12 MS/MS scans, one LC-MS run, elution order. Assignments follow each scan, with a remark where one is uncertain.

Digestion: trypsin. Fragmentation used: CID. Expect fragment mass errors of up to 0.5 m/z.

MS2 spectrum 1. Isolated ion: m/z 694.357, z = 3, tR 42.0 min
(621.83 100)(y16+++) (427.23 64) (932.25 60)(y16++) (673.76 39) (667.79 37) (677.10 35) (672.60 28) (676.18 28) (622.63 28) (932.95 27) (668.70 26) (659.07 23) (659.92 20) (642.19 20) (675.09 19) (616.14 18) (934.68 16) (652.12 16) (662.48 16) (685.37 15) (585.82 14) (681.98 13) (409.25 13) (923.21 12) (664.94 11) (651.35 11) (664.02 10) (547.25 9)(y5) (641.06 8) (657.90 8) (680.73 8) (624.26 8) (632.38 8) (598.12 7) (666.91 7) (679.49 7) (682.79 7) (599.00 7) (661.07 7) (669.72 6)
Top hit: GC[Carbamidomethyl]PQEKEQSFTIKPVGFK selected as M+1 (low)

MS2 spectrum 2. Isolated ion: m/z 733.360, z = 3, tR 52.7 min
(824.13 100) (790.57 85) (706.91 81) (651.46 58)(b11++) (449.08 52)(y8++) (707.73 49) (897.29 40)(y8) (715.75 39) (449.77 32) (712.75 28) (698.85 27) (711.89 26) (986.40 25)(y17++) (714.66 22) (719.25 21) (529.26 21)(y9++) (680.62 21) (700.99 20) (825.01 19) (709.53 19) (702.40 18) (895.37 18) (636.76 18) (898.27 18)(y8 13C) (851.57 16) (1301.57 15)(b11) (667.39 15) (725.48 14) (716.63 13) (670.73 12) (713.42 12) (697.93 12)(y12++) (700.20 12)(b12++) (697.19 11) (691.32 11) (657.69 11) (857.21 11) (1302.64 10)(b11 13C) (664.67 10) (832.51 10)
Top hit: [Carbamidomethyl]-AVAQLTYHSLC[Carbamidomethyl]PPDDLANR (very low)

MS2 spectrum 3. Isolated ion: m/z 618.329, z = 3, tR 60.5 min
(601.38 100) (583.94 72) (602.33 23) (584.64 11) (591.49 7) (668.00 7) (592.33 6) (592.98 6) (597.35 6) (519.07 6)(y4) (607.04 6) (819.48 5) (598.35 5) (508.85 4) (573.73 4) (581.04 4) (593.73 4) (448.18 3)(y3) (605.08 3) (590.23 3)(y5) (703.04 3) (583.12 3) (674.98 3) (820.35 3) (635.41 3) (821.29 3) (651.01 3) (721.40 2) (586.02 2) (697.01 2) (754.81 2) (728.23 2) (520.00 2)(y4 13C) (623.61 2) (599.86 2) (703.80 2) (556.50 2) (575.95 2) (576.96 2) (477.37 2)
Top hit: [Carbamidomethyl]-ASFSKPLFQTVAAIC[Carbamidomethyl]R (very low)

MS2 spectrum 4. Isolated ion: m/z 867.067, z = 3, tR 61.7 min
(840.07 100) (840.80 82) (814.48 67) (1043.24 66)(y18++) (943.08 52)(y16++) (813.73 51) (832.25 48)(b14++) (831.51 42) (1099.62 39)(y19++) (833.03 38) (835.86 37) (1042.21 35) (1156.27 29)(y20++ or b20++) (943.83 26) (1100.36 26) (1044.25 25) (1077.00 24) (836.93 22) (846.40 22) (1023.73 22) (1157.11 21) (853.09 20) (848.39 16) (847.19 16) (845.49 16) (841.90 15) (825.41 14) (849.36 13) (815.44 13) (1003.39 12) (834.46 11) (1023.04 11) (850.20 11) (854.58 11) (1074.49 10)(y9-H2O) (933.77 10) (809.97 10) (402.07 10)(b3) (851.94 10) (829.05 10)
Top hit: [Carbamidomethyl]-AC[Carbamidomethyl]LISLGYDVENDRQGDAEFNR (very low)

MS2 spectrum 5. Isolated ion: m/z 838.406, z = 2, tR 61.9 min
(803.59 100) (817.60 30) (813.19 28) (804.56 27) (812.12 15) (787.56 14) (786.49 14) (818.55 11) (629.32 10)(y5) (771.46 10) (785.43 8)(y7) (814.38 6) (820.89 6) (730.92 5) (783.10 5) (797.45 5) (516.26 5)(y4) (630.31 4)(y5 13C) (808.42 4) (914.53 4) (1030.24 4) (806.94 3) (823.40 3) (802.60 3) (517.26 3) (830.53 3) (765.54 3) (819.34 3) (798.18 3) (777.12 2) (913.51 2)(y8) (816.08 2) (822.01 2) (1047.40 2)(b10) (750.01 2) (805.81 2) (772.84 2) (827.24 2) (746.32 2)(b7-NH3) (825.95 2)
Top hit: GDVN[Deamidated]DNFQGVLQNVR (low); GDVNDN[Deamidated]FQGVLQNVR (very low)
The site of the modification is ambiguous.

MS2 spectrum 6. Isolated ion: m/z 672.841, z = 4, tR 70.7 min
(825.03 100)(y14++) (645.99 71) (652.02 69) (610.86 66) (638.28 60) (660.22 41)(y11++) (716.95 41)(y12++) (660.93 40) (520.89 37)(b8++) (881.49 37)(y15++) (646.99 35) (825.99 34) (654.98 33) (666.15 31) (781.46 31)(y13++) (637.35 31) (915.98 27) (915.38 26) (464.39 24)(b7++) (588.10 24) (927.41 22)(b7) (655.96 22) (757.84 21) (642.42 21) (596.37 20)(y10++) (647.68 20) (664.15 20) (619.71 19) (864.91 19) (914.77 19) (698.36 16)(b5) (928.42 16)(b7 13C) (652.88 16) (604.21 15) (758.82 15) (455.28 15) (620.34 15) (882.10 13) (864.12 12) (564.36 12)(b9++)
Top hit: [Carbamidomethyl]-IRELETQISELQEDLESERASR (very low); IRELE[Carbamidomethyl]TQISELQEDLESERASR (very low); IRE[Carbamidomethyl]LETQISELQEDLESERASR (very low)
The site of the modification is ambiguous.

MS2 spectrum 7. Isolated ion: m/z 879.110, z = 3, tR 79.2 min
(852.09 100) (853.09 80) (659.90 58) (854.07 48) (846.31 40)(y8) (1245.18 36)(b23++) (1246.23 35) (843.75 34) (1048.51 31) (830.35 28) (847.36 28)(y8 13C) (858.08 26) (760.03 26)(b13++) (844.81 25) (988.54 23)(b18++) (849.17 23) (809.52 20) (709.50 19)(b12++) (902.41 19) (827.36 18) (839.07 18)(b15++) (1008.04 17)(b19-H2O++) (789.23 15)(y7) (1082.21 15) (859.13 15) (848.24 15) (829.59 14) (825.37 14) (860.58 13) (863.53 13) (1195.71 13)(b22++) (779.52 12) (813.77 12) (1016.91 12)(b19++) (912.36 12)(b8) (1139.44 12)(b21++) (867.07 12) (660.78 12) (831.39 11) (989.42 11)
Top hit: [Carbamidomethyl]-RAEISNAIDQYVTGTIGEGEDLVK (moderate)

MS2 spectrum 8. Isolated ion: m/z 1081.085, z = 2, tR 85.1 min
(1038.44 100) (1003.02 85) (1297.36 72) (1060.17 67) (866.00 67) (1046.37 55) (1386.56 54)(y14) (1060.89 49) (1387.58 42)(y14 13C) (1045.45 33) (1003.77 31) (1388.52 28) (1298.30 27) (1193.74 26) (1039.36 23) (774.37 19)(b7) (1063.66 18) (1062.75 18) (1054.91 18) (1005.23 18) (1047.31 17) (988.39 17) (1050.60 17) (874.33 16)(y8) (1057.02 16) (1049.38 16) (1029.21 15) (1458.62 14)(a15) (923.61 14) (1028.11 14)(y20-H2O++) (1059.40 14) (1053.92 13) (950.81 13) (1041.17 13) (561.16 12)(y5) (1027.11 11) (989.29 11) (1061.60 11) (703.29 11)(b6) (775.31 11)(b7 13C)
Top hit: SLLFLEAPASGEASLLSEGLR selected as M+1 (very low)

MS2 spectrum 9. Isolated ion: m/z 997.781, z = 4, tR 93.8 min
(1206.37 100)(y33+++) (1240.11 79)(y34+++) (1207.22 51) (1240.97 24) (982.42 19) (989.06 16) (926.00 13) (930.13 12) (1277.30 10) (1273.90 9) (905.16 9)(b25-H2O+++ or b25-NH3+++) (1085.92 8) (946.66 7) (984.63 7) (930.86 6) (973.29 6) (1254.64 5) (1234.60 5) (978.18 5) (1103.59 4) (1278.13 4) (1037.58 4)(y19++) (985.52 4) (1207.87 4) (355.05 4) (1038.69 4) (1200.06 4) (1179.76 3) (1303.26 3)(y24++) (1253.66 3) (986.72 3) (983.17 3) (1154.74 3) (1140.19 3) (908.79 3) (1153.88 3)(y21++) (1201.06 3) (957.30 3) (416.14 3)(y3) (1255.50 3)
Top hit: [Carbamidomethyl]-LTTPTYGDLNHLVSLTMSGITTSLRFPGQLNADLRK (very low); LTTPTYGDLNH[Carbamidomethyl]LVSLTMSGITTSLRFPGQLNADLRK (very low)
The site of the modification is ambiguous.

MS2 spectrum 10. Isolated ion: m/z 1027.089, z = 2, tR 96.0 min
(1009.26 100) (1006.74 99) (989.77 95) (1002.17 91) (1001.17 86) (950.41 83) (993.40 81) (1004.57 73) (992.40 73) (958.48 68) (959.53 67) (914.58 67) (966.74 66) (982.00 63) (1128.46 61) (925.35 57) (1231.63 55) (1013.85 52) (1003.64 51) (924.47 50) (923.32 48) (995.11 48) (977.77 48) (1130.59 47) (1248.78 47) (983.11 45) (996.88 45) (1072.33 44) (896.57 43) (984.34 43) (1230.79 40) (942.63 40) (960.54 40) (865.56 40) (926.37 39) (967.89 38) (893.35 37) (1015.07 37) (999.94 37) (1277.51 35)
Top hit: no confident match

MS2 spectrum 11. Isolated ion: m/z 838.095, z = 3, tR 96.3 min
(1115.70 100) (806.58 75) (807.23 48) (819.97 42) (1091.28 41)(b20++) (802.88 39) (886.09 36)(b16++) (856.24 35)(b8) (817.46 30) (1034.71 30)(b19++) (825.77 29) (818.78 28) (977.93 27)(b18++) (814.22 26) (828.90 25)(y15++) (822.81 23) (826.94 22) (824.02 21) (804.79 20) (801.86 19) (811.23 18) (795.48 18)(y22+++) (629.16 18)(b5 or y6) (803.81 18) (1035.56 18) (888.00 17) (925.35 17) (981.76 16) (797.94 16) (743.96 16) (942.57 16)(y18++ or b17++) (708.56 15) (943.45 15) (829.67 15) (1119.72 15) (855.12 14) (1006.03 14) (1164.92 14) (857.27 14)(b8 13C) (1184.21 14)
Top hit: [Carbamidomethyl]-AEHSFAGVPC[Carbamidomethyl]GIMDQLIALLGQK (very low)

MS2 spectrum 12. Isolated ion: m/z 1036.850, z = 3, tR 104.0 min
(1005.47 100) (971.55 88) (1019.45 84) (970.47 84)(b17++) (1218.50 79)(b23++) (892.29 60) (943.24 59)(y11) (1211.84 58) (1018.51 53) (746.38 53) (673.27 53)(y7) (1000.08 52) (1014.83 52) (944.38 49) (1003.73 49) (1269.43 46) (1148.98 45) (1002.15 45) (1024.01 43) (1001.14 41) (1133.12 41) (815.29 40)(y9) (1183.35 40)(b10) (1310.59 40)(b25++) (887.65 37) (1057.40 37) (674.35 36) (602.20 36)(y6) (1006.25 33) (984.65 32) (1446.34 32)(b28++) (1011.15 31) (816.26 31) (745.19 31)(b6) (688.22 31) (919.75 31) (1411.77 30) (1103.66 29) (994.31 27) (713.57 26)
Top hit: [Carbamidomethyl]-GTEWVDPEDPTVIAENELLGAAAAIEAAAK (very low)